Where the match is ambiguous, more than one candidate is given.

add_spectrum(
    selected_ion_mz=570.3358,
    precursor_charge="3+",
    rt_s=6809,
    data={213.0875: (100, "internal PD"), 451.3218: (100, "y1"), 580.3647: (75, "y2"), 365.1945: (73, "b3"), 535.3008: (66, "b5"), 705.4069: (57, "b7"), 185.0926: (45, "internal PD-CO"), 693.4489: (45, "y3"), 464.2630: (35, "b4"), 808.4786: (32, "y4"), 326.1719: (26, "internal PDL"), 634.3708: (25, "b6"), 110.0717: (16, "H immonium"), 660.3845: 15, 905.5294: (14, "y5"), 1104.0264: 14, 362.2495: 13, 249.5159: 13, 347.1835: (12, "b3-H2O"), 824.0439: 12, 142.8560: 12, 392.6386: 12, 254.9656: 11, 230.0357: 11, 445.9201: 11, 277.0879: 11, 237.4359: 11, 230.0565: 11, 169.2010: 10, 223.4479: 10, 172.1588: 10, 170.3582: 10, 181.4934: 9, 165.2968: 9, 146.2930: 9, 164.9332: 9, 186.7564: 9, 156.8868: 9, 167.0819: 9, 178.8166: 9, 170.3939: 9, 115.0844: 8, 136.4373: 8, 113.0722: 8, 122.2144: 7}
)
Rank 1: LNHVAVAVPDLEK[+304.2071] - secure
Precursor error: +0.7 ppm; Share of listed intensity explained: 70%; Cleavages seen: 10 of 12; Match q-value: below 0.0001; Measured neutral mass: 1707.986 Da

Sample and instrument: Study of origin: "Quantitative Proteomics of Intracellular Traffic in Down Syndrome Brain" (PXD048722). The sample is from Mus musculus. The protease here was trypsin. Note that the instrument was Orbitrap Fusion.